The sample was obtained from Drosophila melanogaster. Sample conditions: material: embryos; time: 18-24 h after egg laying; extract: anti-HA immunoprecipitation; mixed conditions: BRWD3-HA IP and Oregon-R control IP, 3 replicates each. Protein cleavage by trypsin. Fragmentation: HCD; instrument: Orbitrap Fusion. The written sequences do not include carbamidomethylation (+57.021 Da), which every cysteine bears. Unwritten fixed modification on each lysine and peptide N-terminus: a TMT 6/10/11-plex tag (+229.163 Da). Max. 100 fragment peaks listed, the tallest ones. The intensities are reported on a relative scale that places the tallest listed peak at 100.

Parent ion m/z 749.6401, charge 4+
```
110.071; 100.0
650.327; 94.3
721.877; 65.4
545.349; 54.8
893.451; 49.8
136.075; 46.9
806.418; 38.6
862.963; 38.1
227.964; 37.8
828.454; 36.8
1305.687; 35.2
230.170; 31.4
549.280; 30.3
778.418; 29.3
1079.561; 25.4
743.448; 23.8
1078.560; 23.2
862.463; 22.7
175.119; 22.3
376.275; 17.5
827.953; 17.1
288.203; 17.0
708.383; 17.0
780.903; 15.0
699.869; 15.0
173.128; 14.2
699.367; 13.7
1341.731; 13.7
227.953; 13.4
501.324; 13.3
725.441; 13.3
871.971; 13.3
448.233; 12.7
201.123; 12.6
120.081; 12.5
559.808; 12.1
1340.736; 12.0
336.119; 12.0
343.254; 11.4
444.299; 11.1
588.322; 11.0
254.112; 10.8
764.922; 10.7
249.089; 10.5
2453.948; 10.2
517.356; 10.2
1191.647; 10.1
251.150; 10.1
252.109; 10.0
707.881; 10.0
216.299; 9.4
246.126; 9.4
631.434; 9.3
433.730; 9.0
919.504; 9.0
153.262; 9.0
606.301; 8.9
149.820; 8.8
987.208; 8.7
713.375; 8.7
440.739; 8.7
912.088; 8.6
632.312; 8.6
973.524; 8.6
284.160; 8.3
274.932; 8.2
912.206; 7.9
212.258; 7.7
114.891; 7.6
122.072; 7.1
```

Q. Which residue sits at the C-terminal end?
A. Residue: arginine (R).

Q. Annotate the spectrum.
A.
y1 +R 175.119
y2 +L 288.203
y3 +C 448.233
y4 +T 549.280
y5 +T 650.327
y7 +GV 806.418
y8 +S 893.451
b1 +L 343.254
b2 +T 444.299
b3 +T 545.349
b5 +PT 743.448
b8 +YGD 1078.560
b9 +L 1191.647
b10 +N 1305.687
b11++ +H 721.877
b12++ +L 778.418
b13++ +V 827.953
y5-H2O 632.312
b5-H2O 725.441
b14-H2O++ 862.463
b14-NH3++ 862.963
b15-NH3++ 919.504
a3 517.356
SL-CO internal 173.128
SL internal 201.123
TM[Oxidation] internal 249.089
HL internal 251.150
NH internal 252.109
YGD internal 336.119
imm. H 110.071
imm. Y 136.075
whole tag 230.170
b8 13C 1079.561

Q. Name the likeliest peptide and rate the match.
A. LTTPTYGDLNHLVSLTM[Oxidation]SGVTTCLR
Confidence: confident